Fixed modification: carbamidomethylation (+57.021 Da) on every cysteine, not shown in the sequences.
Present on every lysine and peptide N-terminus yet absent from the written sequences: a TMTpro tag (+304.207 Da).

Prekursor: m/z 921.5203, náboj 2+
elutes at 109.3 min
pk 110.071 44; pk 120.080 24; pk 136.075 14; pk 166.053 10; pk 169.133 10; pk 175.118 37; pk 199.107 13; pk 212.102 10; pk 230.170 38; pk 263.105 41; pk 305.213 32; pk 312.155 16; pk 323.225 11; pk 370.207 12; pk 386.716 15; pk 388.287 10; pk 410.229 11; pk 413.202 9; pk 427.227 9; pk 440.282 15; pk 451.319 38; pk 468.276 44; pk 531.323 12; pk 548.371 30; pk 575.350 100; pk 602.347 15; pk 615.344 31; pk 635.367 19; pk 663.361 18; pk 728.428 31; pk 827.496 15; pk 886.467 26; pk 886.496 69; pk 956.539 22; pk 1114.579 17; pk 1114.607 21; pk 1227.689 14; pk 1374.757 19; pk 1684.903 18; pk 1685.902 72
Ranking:
  YFLVEPVDTLSVR [high]
PTMs: only the fixed ones
Monoisotopic mass: 1841.0259 Da
Bond coverage: 7 of 12
From protein: Neogenin (Neo1, P97798)
Residues whose order the peaks leave open: P6-D8, T9-V12
Peak assignments: 575.350: y5, 886.496: y8, 468.276: b1, 175.118: y1, 305.213: cleaved tag, 728.428: b3, 615.344: b2, 120.080: immonium F, 956.539: b5, 1114.607: y10, 1374.757: y12, 312.155: internal PVD, 440.282: a1, 827.496: b4, 386.716: y7-NH3(2+), 1227.689: y11, 136.075: immonium Y, 413.202: internal PVDT

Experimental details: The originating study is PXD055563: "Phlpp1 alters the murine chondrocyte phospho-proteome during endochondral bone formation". The analysed material came from Mus musculus. Experimental condition: material: chondrocytes; extract: total protein (unenriched); fraction: 11. The digestion used trypsin. The experiment used Orbitrap Fusion Lumos as its mass spectrometer.